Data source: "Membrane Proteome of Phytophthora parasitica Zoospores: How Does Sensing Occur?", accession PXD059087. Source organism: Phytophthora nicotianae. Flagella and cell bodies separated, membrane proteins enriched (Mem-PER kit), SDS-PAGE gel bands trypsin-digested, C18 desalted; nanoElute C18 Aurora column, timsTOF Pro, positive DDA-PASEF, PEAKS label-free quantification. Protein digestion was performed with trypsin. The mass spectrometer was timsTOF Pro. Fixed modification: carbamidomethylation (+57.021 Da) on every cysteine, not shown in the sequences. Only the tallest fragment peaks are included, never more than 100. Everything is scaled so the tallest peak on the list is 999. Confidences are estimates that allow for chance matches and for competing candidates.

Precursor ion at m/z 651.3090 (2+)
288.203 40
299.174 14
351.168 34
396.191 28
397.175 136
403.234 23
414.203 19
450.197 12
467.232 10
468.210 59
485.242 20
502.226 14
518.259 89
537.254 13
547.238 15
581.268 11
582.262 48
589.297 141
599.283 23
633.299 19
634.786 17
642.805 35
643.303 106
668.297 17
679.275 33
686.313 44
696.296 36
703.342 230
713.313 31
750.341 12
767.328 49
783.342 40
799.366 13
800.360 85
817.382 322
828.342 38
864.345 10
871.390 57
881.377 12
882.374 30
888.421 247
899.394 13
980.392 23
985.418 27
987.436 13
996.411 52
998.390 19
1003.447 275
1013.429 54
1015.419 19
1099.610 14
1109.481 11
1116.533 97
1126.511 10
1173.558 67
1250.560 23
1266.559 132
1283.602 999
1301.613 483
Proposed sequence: QGLDANNADDLR (prob. 0.99)
Formula: C51H84N18O22
Theoretical neutral mass: 1300.6008 Da
Matched intensity: 63%
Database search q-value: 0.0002
Order not shown by the fragments: L11-R12
Ion assignments:
288.203 y2
299.174 b3
396.191 b4-18
397.175 b4-17
403.234 y3
414.203 b4
467.232 b5-18
468.210 b5-17
485.242 b5
502.226 y9^2
518.259 y4
581.268 b6-18
582.262 b6-17
589.297 y5
599.283 b6
642.805 precursor-17^2
686.313 y6-17
696.296 b7-17
703.342 y6
713.313 b7
767.328 b8-17
799.366 y7-18
800.360 y7-17
817.382 y7
871.390 y8-17
881.377 b9-18
882.374 b9-17
888.421 y8
899.394 b9
996.411 b10-18
1003.447 y9
1109.481 b11-18
1116.533 y10
1173.558 y11
1301.613 precursor